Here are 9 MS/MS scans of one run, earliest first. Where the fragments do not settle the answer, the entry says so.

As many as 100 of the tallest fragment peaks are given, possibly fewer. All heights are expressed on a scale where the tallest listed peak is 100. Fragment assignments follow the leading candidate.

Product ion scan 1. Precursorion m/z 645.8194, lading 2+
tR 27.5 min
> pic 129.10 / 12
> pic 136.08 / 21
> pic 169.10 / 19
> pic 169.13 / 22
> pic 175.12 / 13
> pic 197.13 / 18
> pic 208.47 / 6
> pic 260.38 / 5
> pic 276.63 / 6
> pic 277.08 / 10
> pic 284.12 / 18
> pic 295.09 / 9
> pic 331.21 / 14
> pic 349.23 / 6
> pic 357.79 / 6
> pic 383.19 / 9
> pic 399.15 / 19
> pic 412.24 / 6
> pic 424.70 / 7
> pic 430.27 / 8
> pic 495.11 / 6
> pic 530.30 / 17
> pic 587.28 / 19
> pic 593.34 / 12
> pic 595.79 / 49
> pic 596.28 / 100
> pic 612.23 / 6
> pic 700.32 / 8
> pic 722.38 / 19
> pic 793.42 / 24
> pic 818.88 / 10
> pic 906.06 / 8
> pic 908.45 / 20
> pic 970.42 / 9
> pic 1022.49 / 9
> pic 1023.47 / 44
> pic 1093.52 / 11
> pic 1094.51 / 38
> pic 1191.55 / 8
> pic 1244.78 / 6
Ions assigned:
596.28,y11^2+
1023.47,y9
1094.51,y10
793.42,y7
169.13,a2
136.08,imm Y
908.45,y8
399.15,int PADN[Deamidated]
169.10,int PA
587.28,y11-H2O^2+
722.38,y6
284.12,int PAD
197.13,b2
331.21,y3
175.12,y1
593.34,y5
383.19,b4
1191.55,y11
430.27,y4
Putative peptide: VPADN[Deamidated]AEYVGVR
Certainty: 99%
Bonds covered: 10 of 11

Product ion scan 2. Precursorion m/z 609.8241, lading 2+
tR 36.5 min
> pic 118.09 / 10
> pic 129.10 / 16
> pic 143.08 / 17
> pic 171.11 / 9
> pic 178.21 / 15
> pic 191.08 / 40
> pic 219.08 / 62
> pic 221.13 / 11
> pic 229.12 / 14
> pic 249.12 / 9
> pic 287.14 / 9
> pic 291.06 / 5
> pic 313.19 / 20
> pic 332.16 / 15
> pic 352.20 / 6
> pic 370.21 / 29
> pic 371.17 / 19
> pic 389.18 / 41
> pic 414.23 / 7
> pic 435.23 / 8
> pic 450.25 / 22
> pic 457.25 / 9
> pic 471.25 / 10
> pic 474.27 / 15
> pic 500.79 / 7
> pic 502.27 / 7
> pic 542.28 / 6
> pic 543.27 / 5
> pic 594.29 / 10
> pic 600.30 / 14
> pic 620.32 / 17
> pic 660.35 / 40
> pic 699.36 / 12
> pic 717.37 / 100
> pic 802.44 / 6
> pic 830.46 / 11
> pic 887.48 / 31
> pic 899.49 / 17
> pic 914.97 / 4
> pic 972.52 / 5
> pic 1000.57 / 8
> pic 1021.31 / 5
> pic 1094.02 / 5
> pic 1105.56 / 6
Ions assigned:
717.37,y7
219.08,b2
389.18,b4
660.35,y6
191.08,a2
887.48,y9
370.21,int GPSK
313.19,int PSK
371.17,b4-H2O
474.27,a5
332.16,b3
229.12,y2-H2O
699.36,y7-H2O
830.46,y8
118.09,y1
171.11,int LG
435.23,y9-H2O^2+
1000.57,y10
500.79,y10^2+
414.23,int PSKT
502.27,b5
542.28,b11-H2O^2+
972.52,b10
543.27,int PSKTE
Putative peptide: SMLGIGPSKTEV
Certainty: 99%
Bonds covered: 7 of 11 | Specificity: one end was not made by the enzyme

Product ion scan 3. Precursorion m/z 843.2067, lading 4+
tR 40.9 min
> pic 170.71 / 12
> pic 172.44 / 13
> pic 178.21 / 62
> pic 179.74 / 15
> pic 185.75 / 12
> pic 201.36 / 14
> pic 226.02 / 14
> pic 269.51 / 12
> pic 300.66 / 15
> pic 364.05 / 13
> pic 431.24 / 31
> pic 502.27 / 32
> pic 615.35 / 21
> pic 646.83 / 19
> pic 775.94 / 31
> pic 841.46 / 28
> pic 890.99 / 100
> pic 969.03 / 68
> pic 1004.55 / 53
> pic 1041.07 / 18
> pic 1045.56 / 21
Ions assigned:
890.99,y19^2+
969.03,y21^2+
1004.55,y22^2+
502.27,y6
775.94,y17^2+
431.24,y5
841.46,y18^2+
615.35,y7
Putative peptide: IGSTITHPVQGEAAAGVVMLRPASPGTGVIAGGAAR
Certainty: 60%

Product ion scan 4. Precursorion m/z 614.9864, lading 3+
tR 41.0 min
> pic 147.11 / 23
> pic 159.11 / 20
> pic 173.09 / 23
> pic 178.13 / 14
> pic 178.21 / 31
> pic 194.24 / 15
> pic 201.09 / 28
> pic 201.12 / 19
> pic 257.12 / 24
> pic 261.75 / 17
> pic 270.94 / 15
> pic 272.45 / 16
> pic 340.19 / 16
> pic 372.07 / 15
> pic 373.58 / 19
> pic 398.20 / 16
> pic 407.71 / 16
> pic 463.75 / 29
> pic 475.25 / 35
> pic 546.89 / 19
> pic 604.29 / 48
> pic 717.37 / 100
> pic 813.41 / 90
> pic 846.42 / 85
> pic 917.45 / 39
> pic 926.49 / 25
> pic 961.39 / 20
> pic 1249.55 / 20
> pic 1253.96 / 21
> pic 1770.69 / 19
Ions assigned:
717.37,y7
813.41,b7
846.42,y8
604.29,y6
917.45,y9
475.25,y5
463.75,b8^2+
201.09,int EA
926.49,b8
257.12,b2
147.11,y1
173.09,int EA-CO
201.12,y2-NH3
398.20,b7-H2O^2+
Putative peptide: [Carbamidomethyl]-AQKLEADLAELEAEGAK
Certainty: 65%

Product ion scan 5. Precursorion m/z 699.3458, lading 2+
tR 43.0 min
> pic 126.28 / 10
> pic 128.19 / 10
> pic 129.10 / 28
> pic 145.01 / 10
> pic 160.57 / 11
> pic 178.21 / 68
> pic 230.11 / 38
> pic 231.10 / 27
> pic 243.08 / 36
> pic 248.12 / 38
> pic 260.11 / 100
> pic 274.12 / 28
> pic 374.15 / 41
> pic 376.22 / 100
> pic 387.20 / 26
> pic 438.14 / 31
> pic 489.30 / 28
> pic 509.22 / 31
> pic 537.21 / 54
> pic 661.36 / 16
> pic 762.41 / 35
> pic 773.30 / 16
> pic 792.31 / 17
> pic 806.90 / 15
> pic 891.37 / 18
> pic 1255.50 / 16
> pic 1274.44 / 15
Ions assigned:
376.22,y3
260.11,b2
537.21,b4
374.15,b3
248.12,y2
230.11,y2-H2O
762.41,y6
438.14,int C[Carbamidomethyl]NY
509.22,a4
274.12,int SW
489.30,y4
231.10,y2-NH3
387.20,int SWI
891.37,b7-H2O
Putative peptide: VC[Carbamidomethyl]NYVSWIKQT
Certainty: 99%
Bonds covered: 7 of 10 | Specificity: one end was not made by the enzyme

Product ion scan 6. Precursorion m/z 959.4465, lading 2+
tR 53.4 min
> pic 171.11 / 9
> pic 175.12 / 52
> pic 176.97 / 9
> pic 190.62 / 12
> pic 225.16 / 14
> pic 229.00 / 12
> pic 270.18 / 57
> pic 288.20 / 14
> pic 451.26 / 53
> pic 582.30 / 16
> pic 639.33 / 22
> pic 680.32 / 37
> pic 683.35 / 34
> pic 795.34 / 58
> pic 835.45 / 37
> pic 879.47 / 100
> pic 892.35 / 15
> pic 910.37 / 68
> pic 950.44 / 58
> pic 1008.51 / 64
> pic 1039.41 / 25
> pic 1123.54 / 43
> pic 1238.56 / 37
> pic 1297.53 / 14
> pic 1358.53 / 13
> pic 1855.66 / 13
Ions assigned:
879.47,y7
910.37,b9
1008.51,y8
950.44,prec-H2O^2+
795.34,b8
270.18,b3
451.26,y3
175.12,y1
1123.54,y9
1238.56,y10
680.32,b7
683.35,y5
1039.41,b10
582.30,y4
288.20,y2
171.11,b2
Putative peptide: GLVVSSDDDEPVTMYLR, carrying a sodium ion in place of a proton (+21.982 Da) at an undetermined site
Certainty: 90%

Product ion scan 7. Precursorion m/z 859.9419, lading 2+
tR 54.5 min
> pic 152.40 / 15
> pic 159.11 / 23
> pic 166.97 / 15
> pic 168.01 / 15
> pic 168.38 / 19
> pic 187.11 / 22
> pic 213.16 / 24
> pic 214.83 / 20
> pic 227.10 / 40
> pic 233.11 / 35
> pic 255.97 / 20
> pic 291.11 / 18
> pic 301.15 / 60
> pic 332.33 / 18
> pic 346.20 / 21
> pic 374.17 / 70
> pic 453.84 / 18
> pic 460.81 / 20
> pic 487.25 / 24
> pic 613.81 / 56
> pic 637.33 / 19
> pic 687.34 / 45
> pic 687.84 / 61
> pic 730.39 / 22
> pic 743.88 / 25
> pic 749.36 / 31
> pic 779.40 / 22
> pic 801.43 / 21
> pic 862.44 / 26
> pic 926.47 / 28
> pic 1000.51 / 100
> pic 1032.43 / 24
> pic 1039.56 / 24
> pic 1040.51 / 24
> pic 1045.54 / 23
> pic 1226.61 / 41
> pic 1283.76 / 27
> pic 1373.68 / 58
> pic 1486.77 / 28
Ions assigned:
1000.51,b9
374.17,int PEF
687.84,b12^2+ isotope
301.15,b3
1373.68,b12
613.81,b11^2+
687.34,b12^2+
1226.61,b11
227.10,int EP
233.11,y2
1486.77,b13
743.88,b13^2+
213.16,int IV
487.25,int PEFI
159.11,a2
187.11,b2
346.20,y3
Putative peptide: SVNFPVRAEPEFIVD
Certainty: 85%
Bonds covered: 6 of 14 | Specificity: one end was not made by the enzyme

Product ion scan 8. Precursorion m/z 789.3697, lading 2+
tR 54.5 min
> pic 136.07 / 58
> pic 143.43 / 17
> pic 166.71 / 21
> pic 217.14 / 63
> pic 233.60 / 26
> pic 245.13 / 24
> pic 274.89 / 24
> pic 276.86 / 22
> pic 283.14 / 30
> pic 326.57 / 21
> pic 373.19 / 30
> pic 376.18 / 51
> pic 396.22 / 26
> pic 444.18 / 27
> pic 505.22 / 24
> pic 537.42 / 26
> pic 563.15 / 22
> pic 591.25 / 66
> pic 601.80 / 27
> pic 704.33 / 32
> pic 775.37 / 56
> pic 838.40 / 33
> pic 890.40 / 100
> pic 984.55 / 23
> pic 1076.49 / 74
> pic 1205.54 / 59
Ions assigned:
890.40,y8
1076.49,y10
591.25,y5
217.14,a2
1205.54,y11
775.37,y7
704.33,y6
373.19,b3
444.18,y4
245.13,b2
Putative peptide: MLQESVDALFDN[Ammonia-loss]GR
Certainty: 70%

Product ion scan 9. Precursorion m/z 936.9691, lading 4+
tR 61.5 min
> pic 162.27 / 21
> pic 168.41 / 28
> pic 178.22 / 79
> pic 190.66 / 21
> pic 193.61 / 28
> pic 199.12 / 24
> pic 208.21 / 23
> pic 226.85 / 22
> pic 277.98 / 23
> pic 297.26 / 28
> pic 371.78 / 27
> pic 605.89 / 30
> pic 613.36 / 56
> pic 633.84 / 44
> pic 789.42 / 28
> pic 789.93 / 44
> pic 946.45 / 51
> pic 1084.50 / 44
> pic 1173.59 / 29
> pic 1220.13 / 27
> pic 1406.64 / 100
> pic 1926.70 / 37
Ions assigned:
1406.64,y13
613.36,b5
946.45,y17^2+
1084.50,y19^2+
Putative peptide: LTELRPPTDLEAQLFENGWKPGDAW[Dioxidation]TAETTLGR
Certainty: 30%

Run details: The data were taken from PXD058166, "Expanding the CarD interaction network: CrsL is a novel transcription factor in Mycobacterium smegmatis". The biological material was derived from Mycolicibacterium smegmatis. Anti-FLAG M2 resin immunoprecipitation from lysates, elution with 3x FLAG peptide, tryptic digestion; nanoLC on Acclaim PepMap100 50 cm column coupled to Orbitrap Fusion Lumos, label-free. Recorded for this sample: material: cells; genotype: CarD-FLAG; treatment: anhydrotetracycline induction; dose: 1 ng/mL anhydrotetracycline; time: stationary phase (24 h); medium: Middlebrook 7H9 with 0.2% glycerol and 0.05% Tween 80; extract: anti-FLAG immunoprecipitation eluate. The protease here was trypsin. The instrument was Orbitrap Fusion Lumos, and the fragmentation method was HCD.